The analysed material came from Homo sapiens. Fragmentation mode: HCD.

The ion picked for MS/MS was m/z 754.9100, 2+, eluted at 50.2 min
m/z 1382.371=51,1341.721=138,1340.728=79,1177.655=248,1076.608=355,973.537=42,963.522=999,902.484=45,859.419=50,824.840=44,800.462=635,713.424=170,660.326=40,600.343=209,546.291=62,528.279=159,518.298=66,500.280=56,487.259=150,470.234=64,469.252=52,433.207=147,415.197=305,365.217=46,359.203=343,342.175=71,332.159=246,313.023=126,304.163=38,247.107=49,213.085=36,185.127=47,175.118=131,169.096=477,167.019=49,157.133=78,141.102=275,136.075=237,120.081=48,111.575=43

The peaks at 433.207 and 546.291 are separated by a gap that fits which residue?
Observed difference: 113.084. Matching residue: leucine or isoleucine (L/I). Residue mass: 113.084.

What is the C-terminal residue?
That is arginine (R).

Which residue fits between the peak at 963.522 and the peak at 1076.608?
The gap equals 113.086 and corresponds to leucine or isoleucine (L/I), which has a residue mass of 113.084.

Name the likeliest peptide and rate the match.
PAYTLYSLIQPSR
How sure: 0.99

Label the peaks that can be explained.
136.075  immonium Y
141.102  a2
169.096  b2
175.118  y1
304.163  a3
332.159  b3
342.175  y3-NH3
359.203  y3
415.197  b4-H2O
433.207  b4
469.252  y4-H2O
470.234  y4-NH3
487.259  y4
518.298  a5
528.279  b5-H2O
546.291  b5
600.343  y5
713.424  y6
800.462  y7
963.522  y8
1076.608  y9
1177.655  y10
1340.728  y11

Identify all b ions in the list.
b2, b3, b4 and b5.